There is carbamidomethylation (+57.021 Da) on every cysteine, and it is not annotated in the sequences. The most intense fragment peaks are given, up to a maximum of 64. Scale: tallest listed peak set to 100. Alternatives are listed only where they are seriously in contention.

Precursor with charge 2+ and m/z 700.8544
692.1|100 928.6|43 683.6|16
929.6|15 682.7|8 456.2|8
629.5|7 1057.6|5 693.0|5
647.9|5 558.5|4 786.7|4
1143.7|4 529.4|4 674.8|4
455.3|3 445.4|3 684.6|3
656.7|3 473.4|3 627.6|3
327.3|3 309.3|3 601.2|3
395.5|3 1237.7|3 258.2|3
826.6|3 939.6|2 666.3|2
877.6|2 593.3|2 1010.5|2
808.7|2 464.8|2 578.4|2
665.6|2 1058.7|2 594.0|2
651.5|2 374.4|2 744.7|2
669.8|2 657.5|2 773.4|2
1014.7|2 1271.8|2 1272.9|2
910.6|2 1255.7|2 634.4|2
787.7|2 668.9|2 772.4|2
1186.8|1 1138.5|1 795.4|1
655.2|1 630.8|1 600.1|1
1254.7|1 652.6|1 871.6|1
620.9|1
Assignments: b3-NH3 at 327.3; b4-H2O at 455.3; b4-NH3 at 456.2; y9(2+) at 464.8; b4 at 473.4; y10(2+) at 529.4; y5 at 558.5; y11(2+) at 593.3; y6 at 629.5; precursor-H2O(2+) at 692.1; b7 at 772.4; y9 at 928.6; y9 M+1 at 929.6; b9-NH3 at 939.6; b10-NH3 at 1010.5; y10 at 1057.6; y10 M+1 at 1058.7; b12-NH3 at 1237.7
Match: QSQEPSDALAQVK
ID confidence: 99%
Modified residues: none; Error: -0.1 ppm; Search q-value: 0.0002; Measured neutral mass: 1399.694 Da

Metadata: The sample was sourced from Mus musculus. Recorded for this sample: run type: fraction series; material: brain; extract: whole proteome, in-gel tryptic digest; fraction: 2. The protease here was trypsin. Mass spectrometer LTQ Orbitrap, fragmentation CID. Fragment masses are of low resolution, good to about 0.5 m/z.